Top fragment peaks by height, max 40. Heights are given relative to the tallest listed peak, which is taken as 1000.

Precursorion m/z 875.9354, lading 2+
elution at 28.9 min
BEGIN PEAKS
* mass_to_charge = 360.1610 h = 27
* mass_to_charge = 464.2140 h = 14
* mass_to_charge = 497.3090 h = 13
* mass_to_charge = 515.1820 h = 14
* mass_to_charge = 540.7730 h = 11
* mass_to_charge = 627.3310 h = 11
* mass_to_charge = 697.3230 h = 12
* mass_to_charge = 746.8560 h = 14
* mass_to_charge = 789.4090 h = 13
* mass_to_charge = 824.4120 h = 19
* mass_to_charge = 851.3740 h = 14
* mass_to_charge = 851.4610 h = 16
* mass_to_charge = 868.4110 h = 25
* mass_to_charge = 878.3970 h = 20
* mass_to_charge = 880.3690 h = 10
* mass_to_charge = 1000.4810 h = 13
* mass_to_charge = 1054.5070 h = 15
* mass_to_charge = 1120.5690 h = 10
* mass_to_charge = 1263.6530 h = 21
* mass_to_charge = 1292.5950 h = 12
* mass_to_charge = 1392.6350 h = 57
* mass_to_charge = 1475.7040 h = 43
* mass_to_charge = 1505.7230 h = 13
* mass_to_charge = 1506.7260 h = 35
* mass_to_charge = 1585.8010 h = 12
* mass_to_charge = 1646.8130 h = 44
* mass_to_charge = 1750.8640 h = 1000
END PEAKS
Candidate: LMDAGFQEEIDNIKK (weak, 60%); else something unlisted (weak, 40%)
Observed mass: 1749.856 Da
Marked peaks: 1263.65 is y10, 1506.73 is y13, 360.16 is b3, 1750.86 is parent

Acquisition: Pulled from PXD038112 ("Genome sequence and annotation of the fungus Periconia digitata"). Sample from Periconia digitata. The digest was prepared with trypsin. MS used: timsTOF Pro.